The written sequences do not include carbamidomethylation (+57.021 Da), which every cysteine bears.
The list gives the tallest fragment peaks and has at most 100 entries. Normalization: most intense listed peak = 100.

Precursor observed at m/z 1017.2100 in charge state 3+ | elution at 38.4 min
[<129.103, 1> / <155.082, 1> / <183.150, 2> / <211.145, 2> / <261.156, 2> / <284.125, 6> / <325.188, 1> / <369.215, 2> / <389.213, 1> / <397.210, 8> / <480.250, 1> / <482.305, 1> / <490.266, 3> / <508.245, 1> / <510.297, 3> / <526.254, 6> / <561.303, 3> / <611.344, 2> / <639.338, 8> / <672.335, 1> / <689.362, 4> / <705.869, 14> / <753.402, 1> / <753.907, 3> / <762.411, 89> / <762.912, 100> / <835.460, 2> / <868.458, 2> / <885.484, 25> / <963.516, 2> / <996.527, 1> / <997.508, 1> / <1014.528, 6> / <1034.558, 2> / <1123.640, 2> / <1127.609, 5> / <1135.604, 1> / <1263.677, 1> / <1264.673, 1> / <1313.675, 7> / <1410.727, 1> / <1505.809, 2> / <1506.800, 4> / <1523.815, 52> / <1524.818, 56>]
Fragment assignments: {"y1-H2O": 129.103, "internal PG": 155.082, "internal LP-CO": 183.150, "internal LP": 211.145, "y2": 261.156, "internal PGE": 284.125, "internal PVQ": 325.188, "y3": 389.213, "internal LPGE": 397.210, "y4": 490.266, "internal PGELE": 526.254, "y5": 561.303, "y6-NH3": 672.335, "y6": 689.362, "y13²⁺": 705.869, "y14-H2O²⁺": 753.402, "y14²⁺": 762.411, "y14²⁺+i": 762.912, "y8-NH3": 868.458, "y8": 885.484, "y9-NH3": 997.508, "y9": 1014.528, "y10": 1127.609, "y12": 1313.675, "y13": 1410.727, "y14-H2O": 1505.809, "y14-NH3": 1506.800, "y14": 1523.815, "y14+i": 1524.818}
Match: [Acetyl]-LAEQLGLSTGEKEKLPGELEPVQATQNK, probability 0.85
PTMs: acetylation on the N-terminus; Calculated mass: 3048.5979 Da; Precursor mass error: +3.4 ppm; Cleavages seen: 11 of 27; Protein: Eukaryotic translation initiation factor 3 subunit G (EIF3G, O75821); Location: 182-209; Organism: Homo sapiens

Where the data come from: Source organism: Homo sapiens. How were the ions fragmented? By HCD.